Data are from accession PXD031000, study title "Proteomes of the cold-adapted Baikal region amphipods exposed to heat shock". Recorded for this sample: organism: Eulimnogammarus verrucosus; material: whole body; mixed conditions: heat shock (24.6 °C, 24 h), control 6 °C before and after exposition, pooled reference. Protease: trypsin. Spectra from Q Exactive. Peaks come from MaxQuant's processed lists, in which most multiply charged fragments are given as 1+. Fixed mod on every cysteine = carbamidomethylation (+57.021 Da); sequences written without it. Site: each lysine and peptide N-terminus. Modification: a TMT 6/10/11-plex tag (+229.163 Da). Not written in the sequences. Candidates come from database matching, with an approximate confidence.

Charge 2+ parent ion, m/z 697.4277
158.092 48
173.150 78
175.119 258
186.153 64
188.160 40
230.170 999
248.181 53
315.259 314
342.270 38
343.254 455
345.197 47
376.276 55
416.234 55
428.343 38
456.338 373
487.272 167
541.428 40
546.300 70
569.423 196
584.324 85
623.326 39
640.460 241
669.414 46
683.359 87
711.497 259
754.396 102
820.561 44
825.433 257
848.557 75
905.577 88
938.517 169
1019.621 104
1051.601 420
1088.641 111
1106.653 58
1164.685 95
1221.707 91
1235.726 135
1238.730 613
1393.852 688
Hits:
#1 ILIAAHGNSLR 99%
Theoretical neutral mass: 1392.8404 Da
Cleavages seen: 10 of 10
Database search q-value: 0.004
Neutral mass: 1392.841 Da
Residues whose order the peaks leave open: none
Identified fragments: y1 at 175.119; y5 at 546.300; y6 at 683.359; y7 at 754.396; y8 at 825.433; y9 at 938.517; y10 at 1051.601; b1 at 343.254; b2 at 456.338; b3 at 569.423; b4 at 640.460; b5 at 711.497; b6 at 848.557; b7 at 905.577; b8 at 1019.621; b9 at 1106.653; y1-NH3 at 158.092; b9-H2O at 1088.641; a1 at 315.259; a2 at 428.343; a3 at 541.428; a6 at 820.561; prec at 1393.852; whole tag at 230.170